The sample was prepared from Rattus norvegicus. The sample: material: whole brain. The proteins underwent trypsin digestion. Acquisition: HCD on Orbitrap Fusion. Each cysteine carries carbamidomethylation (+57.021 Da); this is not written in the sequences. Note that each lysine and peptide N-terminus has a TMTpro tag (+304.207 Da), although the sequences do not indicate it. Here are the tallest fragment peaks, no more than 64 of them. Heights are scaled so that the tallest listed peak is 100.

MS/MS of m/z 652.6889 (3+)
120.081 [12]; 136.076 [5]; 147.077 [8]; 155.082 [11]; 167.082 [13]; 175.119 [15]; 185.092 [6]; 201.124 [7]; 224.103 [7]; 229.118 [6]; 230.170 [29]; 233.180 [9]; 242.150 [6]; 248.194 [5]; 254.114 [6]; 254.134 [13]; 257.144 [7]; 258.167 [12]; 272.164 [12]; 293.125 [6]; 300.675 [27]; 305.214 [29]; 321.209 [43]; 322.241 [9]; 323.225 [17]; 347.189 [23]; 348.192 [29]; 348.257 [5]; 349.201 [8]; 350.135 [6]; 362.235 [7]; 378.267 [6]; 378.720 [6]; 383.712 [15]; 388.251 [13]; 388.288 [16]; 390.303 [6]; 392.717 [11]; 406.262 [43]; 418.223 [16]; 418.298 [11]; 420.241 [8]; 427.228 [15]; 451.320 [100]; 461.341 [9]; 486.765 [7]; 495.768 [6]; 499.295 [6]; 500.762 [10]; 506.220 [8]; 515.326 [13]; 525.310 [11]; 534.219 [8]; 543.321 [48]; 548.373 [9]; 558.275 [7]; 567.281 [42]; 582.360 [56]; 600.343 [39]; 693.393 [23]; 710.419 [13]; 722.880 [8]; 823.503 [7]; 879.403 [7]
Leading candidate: THGPSSFDLQMK
Reliability: 99%
Runners-up: -
Monoisotopic mass: 1955.0432 Da
Matched intensity: 61%
Backbone bonds with an ion: 9 of 11
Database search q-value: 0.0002
Protein's organism: Rattus norvegicus
Measured neutral mass: 1955.045 Da
Order not fixed by the main ion series: S6-D8
Matched peaks: 120.081 imm F, 155.082 internal-GP, 167.082 internal-PS-H2O, 185.092 internal-PS, 201.124 internal-DL-CO, 229.118 internal-DL, 242.150 internal-LQ, 272.164 b2²⁺, 300.675 b3²⁺, 305.214 cleaved tag, 349.201 b4²⁺, 350.135 internal-SFD, 378.267 a1, 383.712 b5-H2O²⁺, 392.717 b5²⁺, 406.262 b1, 427.228 b6-H2O²⁺, 451.320 y1, 500.762 b7-H2O²⁺, 515.326 a2, 525.310 b2-H2O, 534.219 internal-PSSFD, 543.321 b2, 558.275 b8-H2O²⁺, 567.281 b8²⁺, 582.360 y2, 600.343 b3, 693.393 y3-NH3, 710.419 y3, 823.503 y4